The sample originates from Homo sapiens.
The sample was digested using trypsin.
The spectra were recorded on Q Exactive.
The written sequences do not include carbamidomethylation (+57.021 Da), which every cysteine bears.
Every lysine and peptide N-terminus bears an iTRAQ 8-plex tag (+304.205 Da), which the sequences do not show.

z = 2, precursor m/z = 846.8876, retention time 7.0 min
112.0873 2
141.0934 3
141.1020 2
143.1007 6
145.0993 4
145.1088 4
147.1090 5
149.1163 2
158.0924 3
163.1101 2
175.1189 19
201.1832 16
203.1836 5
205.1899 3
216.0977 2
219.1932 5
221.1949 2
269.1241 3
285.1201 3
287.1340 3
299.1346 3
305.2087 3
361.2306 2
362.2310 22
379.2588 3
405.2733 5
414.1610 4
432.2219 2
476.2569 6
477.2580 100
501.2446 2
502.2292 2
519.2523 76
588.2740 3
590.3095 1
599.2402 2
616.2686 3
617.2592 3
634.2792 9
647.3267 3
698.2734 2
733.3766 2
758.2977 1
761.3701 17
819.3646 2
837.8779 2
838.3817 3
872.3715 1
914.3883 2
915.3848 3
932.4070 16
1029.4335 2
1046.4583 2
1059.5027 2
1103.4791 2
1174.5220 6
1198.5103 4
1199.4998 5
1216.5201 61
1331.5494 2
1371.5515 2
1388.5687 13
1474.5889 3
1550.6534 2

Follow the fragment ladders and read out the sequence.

The neutral mass of the precursor (m/z 846.8876, 2+) is 1691.761 Da.

Reading the y ions from the C-terminus, with water plus a proton (19.018) as the start:
y1 175.1189: +156.1011 = R
y3 432.2219: +257.1030 = a gap, perhaps A + W, or C(+57.02) + P, or E + Q
y4 519.2523: +87.0304 = S
y5 634.2792: +115.0269 = D
y7 819.3646: +185.0854 = a gap, perhaps A + N, or G + Q
y8 932.4070: +113.0424 = P(+15.99)
y9 1046.4583: +114.0513 = N
y10 1103.4791: +57.0208 = G
y11 1216.5201: +113.0410 = P(+15.99)
y12 1331.5494: +115.0293 = D
From the last y ion to the intact peptide (MH+): 361.22 = G with the terminal +304.21

From the N-terminus, the b series, with one proton (1.007) as its origin:
b1 362.2310: +361.2237 = G with the terminal +304.21
b2 477.2580: +115.0270 = D
b3 590.3095: +113.0515 = P(+15.99)
b4 647.3267: +57.0172 = G
b5 761.3701: +114.0434 = N
b(n) 1059.5027: +298.1326 = a gap (residues unknown)
b(n) 1174.5220: +115.0193 = D

From these steps alone: GDP(ox)GNP(ox)[gap 185.0854]DS[gap 257.1030]R.

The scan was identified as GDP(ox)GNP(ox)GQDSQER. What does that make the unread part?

GQ accounts for the 185.0854 gap (calc. 185.080).
QE accounts for the 257.1030 gap (calc. 257.101).
Peptide mass: 1691.765 Da (calculated).

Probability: 0.90
Ion assignments:
m/z 175.1189: y1
m/z 432.2219: y3
m/z 519.2523: y4
m/z 634.2792: y5
m/z 819.3646: y7
m/z 932.4070: y8
m/z 1046.4583: y9
m/z 1103.4791: y10
m/z 1216.5201: y11
m/z 1331.5494: y12
m/z 362.2310: b1
m/z 477.2580: b2
m/z 590.3095: b3
m/z 647.3267: b4
m/z 761.3701: b5
m/z 1059.5027: b8
m/z 1174.5220: b9
m/z 158.0924: y1-NH3
m/z 287.1340: y2-NH3
m/z 501.2446: y4-H2O
m/z 502.2292: y4-NH3
m/z 616.2686: y5-H2O
m/z 617.2592: y5-NH3
m/z 914.3883: y8-H2O
m/z 915.3848: y8-NH3
m/z 1029.4335: y9-NH3
m/z 1198.5103: y11-H2O
m/z 1199.4998: y11-NH3
m/z 733.3766: a5
m/z 837.8779: p-H2O²⁺
m/z 838.3817: p-NH3²⁺
m/z 216.0977: int(SQ)
m/z 285.1201: int(P(ox)GN)
m/z 299.1346: int(P(ox)GQ)
m/z 414.1610: int(P(ox)GQD)
m/z 112.0873: R-NH3 immonium